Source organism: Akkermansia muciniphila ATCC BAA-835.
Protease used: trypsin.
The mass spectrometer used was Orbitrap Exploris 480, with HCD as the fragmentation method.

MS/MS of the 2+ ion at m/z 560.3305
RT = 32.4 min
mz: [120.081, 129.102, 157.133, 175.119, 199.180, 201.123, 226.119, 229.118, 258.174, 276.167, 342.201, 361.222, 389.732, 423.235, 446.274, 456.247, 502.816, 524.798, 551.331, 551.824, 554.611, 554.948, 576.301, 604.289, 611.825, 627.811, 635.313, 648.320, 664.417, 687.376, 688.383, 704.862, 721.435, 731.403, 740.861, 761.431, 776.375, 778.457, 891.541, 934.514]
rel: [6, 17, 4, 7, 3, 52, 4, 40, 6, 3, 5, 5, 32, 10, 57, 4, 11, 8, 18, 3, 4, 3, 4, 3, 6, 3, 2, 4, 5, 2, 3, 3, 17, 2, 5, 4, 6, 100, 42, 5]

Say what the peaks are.
175.12 [y1], 276.17 [y2], 423.24 [y3], 551.33 [y4], 664.42 [y5], 721.44 [y6], 361.22 [y6^2], 778.46 [y7], 389.73 [y7^2], 891.54 [y8], 446.27 [y8^2], 502.82 [y9^2], 229.12 [b2], 342.20 [b3], 456.25 [b5], 761.43 [y7-17], 201.12 [a2], 120.08 [immonium F]

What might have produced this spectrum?
1. DLLGGLKFTR (99%)

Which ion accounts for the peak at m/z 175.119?
Identity of m/z 175.119: y1 - the last residue (R), charge 1+.

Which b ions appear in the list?
b2, b3 and b5.

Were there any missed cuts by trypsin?
The peptide has 1, after K7.

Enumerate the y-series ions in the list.
y1, y2, y3, y4, y5, y6, y7, y8 and y9.